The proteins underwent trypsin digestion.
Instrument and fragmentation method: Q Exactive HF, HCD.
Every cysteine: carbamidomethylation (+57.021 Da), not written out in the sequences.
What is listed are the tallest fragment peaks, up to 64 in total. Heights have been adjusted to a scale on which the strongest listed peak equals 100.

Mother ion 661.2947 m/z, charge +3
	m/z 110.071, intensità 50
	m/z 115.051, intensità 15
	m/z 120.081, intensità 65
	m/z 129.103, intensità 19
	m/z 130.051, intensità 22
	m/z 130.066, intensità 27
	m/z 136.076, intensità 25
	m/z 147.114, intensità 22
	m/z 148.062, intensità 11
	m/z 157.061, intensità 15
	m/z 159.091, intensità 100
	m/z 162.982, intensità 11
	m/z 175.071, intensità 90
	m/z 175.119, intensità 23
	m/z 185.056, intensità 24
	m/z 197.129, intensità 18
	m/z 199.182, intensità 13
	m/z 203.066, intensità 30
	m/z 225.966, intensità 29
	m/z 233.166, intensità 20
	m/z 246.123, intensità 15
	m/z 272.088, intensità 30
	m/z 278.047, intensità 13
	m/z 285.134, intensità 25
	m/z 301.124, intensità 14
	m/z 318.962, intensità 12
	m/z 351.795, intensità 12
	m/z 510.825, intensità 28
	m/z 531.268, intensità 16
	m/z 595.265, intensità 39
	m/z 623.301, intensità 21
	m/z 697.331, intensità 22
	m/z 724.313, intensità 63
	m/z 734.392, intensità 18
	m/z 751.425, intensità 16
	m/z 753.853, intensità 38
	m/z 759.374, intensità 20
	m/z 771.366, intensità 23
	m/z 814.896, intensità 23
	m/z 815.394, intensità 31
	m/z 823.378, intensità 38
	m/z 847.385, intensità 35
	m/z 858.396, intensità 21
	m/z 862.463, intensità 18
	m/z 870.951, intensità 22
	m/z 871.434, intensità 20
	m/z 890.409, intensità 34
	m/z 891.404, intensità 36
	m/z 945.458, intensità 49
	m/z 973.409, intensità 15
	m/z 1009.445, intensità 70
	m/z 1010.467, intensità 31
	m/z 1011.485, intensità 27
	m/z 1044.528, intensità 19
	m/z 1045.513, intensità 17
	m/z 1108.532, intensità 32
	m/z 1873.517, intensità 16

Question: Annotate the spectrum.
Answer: 159.091 is immonium W, 175.071 is a2, 1009.445 is y7, 120.081 is immonium F, 724.313 is y5, 110.071 is immonium H, 945.458 is y7-CH4SO, 595.265 is y4, 753.853 is y11++, 823.378 is y6, 890.409 is y13++, 1108.532 is y8, 272.088 is b3-H2O, 203.066 is b2, 285.134 is int FH, 185.056 is b2-H2O, 175.119 is y1, 623.301 is y9++, 1044.528 is y8-CH4SO, 531.268 is y4-CH4SO, 973.409 is b8

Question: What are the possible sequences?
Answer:
  DSSWNFHVWVESWM(ox)R [very high, 99%]

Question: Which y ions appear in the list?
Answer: y1, y4, y5, y6, y7, y8, y9, y11 and y13.